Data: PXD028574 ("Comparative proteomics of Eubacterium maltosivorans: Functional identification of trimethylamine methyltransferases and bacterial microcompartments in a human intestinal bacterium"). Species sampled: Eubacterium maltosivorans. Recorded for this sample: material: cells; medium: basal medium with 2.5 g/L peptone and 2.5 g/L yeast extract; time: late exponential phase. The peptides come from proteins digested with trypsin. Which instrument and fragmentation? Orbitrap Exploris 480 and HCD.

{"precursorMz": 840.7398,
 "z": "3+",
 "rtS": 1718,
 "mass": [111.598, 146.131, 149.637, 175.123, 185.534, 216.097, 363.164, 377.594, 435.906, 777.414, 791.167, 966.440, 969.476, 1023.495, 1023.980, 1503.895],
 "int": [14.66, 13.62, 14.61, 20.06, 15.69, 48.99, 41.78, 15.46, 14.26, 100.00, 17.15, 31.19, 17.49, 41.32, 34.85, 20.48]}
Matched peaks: 216.097: b2 | 363.164: b3 | 966.440: y16^2
Sequences that fit:
- TNFIINAIDEDNKNHVYTNER: toss-up
Precursor neutral mass: 2519.198 Da